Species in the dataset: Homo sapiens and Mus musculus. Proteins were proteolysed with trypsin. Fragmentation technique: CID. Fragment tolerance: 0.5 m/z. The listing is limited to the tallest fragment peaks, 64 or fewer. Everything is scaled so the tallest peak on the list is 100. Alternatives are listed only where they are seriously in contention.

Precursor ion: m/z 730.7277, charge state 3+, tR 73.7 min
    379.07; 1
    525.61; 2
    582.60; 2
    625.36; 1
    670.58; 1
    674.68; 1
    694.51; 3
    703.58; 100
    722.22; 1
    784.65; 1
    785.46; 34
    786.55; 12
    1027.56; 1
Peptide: [+229.1629]-ALNAADPGSDLLSVQALQR plus a sodium ion in place of a proton (+21.982 Da), site not determined, probability 40%
Precursor neutral mass: 2189.161 Da
Matched peaks: {"y9": 1027.56, "y13²⁺": 703.58, "b6": 785.46, "y13-H2O²⁺": 694.51, "b6+i": 786.55}